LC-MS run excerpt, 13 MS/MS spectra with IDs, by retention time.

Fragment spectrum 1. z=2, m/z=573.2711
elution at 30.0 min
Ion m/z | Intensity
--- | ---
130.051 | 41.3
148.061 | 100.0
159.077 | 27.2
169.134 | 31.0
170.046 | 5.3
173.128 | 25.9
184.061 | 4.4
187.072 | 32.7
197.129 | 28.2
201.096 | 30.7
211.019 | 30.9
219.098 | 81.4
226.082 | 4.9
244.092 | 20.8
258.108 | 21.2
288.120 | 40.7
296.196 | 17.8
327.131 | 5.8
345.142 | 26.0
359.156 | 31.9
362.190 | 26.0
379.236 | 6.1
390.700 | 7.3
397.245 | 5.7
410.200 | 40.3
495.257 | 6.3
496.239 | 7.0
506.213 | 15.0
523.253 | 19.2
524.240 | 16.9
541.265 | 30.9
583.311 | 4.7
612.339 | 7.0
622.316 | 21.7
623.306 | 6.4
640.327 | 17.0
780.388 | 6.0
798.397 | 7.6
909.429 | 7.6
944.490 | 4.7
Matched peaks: 148.06 is y1; 219.10 is y2; 506.21 is y5; 244.09 is b2; 345.14 is b3; 541.27 is b5; 640.33 is b6; 798.40 is b8; 130.05 is y1-H2O; 226.08 is b2-H2O; 327.13 is b3-H2O; 523.25 is b5-H2O; 524.24 is b5-NH3; 622.32 is b6-H2O; 623.31 is b6-NH3; 780.39 is b8-H2O; 909.43 is b9-H2O; 612.34 is a6; 159.08 is internal-TG; 169.13 is internal-PV-CO; 187.07 is internal-GE; 197.13 is internal-PV; 258.11 is internal-GEA; 288.12 is internal-TGE; 296.20 is internal-PVV; 359.16 is internal-TGEA; 397.25 is internal-TPVV; 583.31 is internal-PVVTGE
Top candidate: QDTPVVTGEAE
Probability: 0.99

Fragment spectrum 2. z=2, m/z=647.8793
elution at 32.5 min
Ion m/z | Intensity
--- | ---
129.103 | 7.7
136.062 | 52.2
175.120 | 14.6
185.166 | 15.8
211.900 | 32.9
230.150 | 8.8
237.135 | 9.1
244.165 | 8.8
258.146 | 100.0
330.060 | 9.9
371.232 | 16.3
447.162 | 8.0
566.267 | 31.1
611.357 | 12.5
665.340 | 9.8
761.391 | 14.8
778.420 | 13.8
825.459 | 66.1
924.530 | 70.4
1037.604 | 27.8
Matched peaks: 825.46 is y7; 924.53 is y8; 1037.60 is y9; 258.15 is b3; 371.23 is b4; 129.10 is y1-H2O; 230.15 is a3; 237.14 is internal-HV
Top candidate: SGIIVTNNHVIK
Probability: 0.90

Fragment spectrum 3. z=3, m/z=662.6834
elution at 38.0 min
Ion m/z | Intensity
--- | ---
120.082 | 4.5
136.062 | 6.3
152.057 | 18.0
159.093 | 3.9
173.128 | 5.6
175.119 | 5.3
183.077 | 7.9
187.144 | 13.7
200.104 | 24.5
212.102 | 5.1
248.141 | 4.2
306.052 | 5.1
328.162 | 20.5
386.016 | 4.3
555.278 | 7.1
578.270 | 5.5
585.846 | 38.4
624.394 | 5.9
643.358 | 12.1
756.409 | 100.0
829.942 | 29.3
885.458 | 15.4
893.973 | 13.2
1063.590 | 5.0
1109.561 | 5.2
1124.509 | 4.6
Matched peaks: 175.12 is y1; 624.39 is y5; 585.85 is y11++; 643.36 is y12++; 756.41 is y14++; 829.94 is y15++; 893.97 is y16++; 200.10 is b2; 328.16 is b3; 885.46 is y16-NH3++; 183.08 is b2-NH3; 120.08 is imm. F
Top candidate: AQQFPEDAGPLAHPVRPR
Probability: 0.90

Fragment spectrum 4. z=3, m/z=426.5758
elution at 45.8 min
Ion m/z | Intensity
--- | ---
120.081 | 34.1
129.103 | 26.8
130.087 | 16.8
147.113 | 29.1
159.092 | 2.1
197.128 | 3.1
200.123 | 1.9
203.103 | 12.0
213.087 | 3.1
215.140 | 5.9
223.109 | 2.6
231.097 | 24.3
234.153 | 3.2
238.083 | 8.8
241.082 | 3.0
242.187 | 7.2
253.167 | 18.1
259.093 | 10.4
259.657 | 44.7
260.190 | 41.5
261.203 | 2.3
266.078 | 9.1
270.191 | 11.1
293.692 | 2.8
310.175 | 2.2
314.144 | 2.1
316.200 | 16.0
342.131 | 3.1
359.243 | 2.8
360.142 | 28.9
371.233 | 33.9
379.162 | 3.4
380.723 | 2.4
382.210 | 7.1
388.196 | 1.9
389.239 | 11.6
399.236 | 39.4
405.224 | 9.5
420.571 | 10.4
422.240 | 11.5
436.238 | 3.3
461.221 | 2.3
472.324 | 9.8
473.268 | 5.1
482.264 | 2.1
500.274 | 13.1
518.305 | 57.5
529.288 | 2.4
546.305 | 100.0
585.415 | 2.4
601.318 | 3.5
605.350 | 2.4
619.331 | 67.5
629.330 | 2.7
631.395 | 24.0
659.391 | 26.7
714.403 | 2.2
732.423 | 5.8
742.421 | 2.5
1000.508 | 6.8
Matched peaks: 147.11 is y1; 389.24 is y3; 619.33 is y5; 732.42 is y6; 270.19 is b2; 399.24 is b3; 200.12 is b3++; 546.31 is b4; 659.39 is b5; 380.72 is b6++; 129.10 is y1-H2O; 130.09 is y1-NH3; 242.19 is y2-H2O; 371.23 is y3-H2O; 500.27 is y4-H2O; 601.32 is y5-H2O; 714.40 is y6-H2O; 253.17 is b2-NH3; 382.21 is b3-NH3; 742.42 is b6-H2O; 436.24 is b7-H2O++; 1000.51 is b8-H2O; 631.40 is a5; 420.57 is precursor-H2O+++; 197.13 is internal-LT-H2O; 203.10 is internal-TE-CO; 213.09 is internal-TE-H2O; 215.14 is internal-LT; 231.10 is internal-TE; 241.08 is internal-EE-H2O; 259.09 is internal-EE; 342.13 is internal-TEE-H2O; 360.14 is internal-TEE; 120.08 is imm. F
Top candidate: IREFLTEELK
Probability: 0.99

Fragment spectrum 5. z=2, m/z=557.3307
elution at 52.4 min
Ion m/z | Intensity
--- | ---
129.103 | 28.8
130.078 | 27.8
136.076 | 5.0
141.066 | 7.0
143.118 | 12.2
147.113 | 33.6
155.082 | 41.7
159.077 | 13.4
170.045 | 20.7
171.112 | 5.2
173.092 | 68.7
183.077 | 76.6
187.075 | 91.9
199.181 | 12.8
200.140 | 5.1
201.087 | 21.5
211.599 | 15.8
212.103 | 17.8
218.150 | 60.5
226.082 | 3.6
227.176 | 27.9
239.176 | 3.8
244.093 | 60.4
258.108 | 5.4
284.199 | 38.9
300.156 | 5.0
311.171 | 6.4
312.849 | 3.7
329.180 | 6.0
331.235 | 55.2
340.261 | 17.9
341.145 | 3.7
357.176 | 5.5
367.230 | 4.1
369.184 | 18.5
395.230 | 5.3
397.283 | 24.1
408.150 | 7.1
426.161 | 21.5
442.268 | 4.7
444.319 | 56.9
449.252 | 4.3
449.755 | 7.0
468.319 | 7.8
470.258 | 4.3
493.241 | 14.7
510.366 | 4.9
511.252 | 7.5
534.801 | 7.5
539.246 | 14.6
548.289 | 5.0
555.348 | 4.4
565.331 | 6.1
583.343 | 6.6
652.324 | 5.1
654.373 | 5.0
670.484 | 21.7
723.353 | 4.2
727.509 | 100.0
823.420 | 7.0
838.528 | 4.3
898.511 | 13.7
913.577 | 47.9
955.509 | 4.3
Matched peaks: 147.11 is y1; 218.15 is y2; 331.24 is y3; 444.32 is y4; 670.48 is y6; 727.51 is y7; 913.58 is y9; 201.09 is b2; 258.11 is b3; 129.10 is y1-H2O; 200.14 is y2-H2O; 183.08 is b2-H2O; 426.16 is b5-H2O; 539.25 is b6-H2O; 173.09 is a2; 143.12 is internal-GI-CO; 171.11 is internal-GI; 199.18 is internal-II-CO; 226.08 is internal-GEG-H2O; 227.18 is internal-II; 244.09 is internal-GEG; 284.20 is internal-GII; 300.16 is internal-EGI; 340.26 is internal-IIL; 357.18 is internal-GEGI; 397.28 is internal-GIIL
Top candidate: EAGEGIILLAK
Probability: 0.99

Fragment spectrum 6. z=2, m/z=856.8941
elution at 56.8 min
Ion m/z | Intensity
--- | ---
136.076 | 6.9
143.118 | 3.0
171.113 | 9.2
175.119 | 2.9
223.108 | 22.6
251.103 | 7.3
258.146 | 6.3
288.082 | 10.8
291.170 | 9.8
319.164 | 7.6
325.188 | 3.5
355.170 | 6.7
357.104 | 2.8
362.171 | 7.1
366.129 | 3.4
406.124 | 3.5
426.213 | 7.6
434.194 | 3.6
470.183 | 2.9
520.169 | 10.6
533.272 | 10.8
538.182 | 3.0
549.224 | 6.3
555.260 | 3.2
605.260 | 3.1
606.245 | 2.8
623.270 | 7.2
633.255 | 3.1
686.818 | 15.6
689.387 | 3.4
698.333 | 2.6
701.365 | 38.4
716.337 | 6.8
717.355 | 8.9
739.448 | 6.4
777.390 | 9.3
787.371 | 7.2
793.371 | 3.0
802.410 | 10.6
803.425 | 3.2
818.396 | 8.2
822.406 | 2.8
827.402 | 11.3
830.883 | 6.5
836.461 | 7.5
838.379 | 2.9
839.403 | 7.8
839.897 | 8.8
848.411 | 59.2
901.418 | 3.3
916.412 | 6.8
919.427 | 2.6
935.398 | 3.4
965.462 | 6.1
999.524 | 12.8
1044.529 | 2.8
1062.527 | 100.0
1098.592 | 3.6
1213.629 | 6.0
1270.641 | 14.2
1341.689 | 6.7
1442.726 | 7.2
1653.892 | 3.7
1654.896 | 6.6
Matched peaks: 533.27 is y4; 701.37 is y6; 802.41 is y7; 1062.53 is y9; 251.10 is b2; 366.13 is b3; 538.18 is b5; 258.15 is y2-H2O; 520.17 is b5-H2O; 633.26 is b6-H2O; 223.11 is a2; 288.08 is internal-DDG; 362.17 is internal-PYT; 426.21 is internal-PAWA; 555.26 is internal-PAWAE; 716.34 is internal-PYTPAW; 136.08 is imm. Y
Top candidate: SYDDGLPYTPAWAEK
Probability: 0.99
Likely co-fragmented peptide: VAVTAGDVYFGTAATIR, 2+, precursor 856.46. Ions: 171.11 is b2; 175.12 is y1; 836.46 is y8; 999.52 is y9; 1098.59 is y10; 1213.63 is y11; 1270.64 is y12; 1341.69 is y13; 1442.73 is y14

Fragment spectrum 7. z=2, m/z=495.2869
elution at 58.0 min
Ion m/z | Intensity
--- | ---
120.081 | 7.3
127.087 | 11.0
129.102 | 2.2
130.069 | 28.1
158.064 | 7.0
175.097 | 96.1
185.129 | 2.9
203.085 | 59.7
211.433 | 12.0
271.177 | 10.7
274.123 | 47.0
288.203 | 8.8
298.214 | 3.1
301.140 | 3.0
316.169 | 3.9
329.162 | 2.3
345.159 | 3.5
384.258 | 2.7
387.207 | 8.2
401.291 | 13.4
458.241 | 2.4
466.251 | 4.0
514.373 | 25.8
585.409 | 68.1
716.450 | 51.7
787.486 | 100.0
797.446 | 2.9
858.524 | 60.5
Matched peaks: 288.20 is y2; 401.29 is y3; 514.37 is y4; 585.41 is y5; 716.45 is y6; 787.49 is y7; 858.52 is y8; 203.09 is b2; 274.12 is b3; 271.18 is y2-NH3; 384.26 is y3-NH3; 797.45 is b8-H2O; 185.13 is internal-AL; 298.21 is internal-ALI; 316.17 is internal-MAL; 345.16 is internal-AAMA; 387.21 is internal-AMAL
Top candidate: MAAMALIIR
Probability: 0.99

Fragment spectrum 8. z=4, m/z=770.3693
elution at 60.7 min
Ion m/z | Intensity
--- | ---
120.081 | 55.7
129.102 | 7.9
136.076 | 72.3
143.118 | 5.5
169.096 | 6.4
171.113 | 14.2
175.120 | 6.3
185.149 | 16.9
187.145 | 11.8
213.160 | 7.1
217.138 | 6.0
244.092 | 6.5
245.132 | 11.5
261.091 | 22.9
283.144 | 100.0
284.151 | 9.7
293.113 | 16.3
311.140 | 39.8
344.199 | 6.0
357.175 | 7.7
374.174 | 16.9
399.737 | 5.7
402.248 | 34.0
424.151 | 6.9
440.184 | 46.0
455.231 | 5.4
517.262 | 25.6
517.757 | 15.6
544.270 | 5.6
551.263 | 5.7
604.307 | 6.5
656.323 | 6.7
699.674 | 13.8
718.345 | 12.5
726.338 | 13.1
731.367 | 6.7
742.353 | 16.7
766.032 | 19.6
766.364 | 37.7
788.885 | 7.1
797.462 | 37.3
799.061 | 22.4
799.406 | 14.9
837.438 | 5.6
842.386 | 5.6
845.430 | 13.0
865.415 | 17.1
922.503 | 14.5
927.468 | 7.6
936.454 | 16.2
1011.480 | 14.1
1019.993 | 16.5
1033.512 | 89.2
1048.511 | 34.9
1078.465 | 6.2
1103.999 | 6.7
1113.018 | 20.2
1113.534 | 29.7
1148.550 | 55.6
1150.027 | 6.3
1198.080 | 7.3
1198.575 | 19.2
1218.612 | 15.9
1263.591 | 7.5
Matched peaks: 175.12 is y1; 402.25 is y4; 604.31 is y6; 718.35 is y7; 865.42 is y8; 936.45 is y9; 1033.51 is y10; 517.26 is y10++; 1218.61 is y12; 731.37 is y14++; 788.89 is y15++; 845.43 is y16++; 1019.99 is y19++; 1048.51 is y20++; 1113.02 is y21++; 742.35 is y21+++; 1148.55 is y22++; 766.03 is y22+++; 1198.08 is y23++; 799.06 is y23+++; 311.14 is b2; 440.18 is b3; 1011.48 is y19-NH3++; 283.14 is a2; 143.12 is internal-VA-CO; 169.10 is internal-PA; 171.11 is internal-VA; 213.16 is internal-LV; 217.14 is internal-ML-CO; 244.09 is internal-EGG; 245.13 is internal-ML; 261.09 is internal-EM; 293.11 is internal-YE; 344.20 is internal-MLV; 357.18 is internal-VAEG; 374.17 is internal-EML; 424.15 is internal-YEM; 120.08 is imm. F; 136.08 is imm. Y; 766.36 is y22+++ M+1; 1198.58 is y23++ M+1
Top candidate: FYEMLVAEGGEYLDKDGKPAFNSDAGVR
Probability: 0.99

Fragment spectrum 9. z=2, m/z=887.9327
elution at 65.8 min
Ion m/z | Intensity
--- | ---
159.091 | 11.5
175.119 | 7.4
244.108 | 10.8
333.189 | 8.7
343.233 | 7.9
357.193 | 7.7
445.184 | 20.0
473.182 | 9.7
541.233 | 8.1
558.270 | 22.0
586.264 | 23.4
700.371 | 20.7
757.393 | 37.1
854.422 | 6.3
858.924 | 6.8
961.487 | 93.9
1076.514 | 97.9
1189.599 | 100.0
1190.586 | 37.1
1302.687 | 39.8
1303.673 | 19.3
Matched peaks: 175.12 is y1; 333.19 is y3; 700.37 is y7; 757.39 is y8; 961.49 is y10; 1076.51 is y11; 1189.60 is y12; 1302.69 is y13; 473.18 is b5; 586.26 is b6; 445.18 is a5; 558.27 is a6; 244.11 is internal-GW; 357.19 is internal-GWL; 159.09 is imm. W
Top candidate: GGDGWLIDGFGPNGVSAR
Probability: 0.90

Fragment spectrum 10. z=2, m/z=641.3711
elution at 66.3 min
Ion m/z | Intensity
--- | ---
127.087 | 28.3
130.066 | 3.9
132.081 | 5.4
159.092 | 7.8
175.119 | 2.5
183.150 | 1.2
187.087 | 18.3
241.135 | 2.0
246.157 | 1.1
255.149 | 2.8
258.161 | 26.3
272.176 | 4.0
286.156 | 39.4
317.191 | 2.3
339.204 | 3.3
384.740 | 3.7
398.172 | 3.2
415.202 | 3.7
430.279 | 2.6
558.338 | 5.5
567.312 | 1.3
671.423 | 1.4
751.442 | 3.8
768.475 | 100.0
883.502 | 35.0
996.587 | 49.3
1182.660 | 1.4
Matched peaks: 175.12 is y1; 246.16 is y2; 317.19 is y3; 430.28 is y4; 558.34 is y5; 671.42 is y6; 768.48 is y7; 384.74 is y7++; 883.50 is y8; 996.59 is y9; 1182.66 is y10; 286.16 is b2; 751.44 is y7-NH3; 258.16 is a2; 339.20 is internal-PIQ; 159.09 is imm. W
Top candidate: VWLDPIQLAAR
Probability: 0.99

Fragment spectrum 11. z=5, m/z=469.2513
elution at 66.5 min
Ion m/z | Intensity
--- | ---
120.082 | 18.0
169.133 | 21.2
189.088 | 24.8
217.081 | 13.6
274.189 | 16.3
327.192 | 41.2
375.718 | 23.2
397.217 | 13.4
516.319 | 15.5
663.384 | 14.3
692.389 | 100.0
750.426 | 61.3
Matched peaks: 274.19 is y2; 516.32 is y4; 327.19 is y5++; 750.43 is y6; 375.72 is y6++; 217.08 is b2; 189.09 is a2; 120.08 is imm. F
Top candidate: SEPVALFHQALDNVAPHIEVR
Probability: 0.90

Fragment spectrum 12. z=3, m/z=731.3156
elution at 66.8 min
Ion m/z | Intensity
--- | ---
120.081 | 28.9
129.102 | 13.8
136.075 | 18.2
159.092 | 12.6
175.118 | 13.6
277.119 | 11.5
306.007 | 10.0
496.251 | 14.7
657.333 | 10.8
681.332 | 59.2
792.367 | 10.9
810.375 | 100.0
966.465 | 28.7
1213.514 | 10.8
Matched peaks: 175.12 is y1; 496.25 is y4; 681.33 is y6; 810.38 is y7; 966.47 is y9; 792.37 is y7-H2O; 277.12 is internal-FE; 120.08 is imm. F; 136.08 is imm. Y; 159.09 is imm. W
Top candidate: MWAQWFESC(cam)GVEGQSAYR
Probability: 0.90

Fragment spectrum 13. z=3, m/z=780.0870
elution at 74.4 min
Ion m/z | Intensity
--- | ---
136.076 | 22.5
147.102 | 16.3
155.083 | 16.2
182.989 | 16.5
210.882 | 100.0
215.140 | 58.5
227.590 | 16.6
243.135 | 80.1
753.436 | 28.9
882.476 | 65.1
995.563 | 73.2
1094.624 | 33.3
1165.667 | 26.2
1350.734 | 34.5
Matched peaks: 753.44 is y7; 882.48 is y8; 995.56 is y9; 1094.62 is y10; 1165.67 is y11; 1350.73 is y13; 243.14 is b2; 215.14 is a2; 155.08 is internal-GP; 136.08 is imm. Y
Top candidate: IEYGPLESVGQAVIETGHIIGR
Probability: 0.90

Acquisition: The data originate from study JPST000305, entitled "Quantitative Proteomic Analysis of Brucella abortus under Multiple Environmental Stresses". Sample organism: Brucella abortus. Cells were washed, sonicated in lysis buffer, then proteins were reduced, alkylated and trypsin-digested in solution. Nano-LC C18, 195 min gradient, Q Exactive HF, data-dependent top-15 HCD, label-free quantification with Proteome Discoverer/SEQUEST. enzyme=trypsin.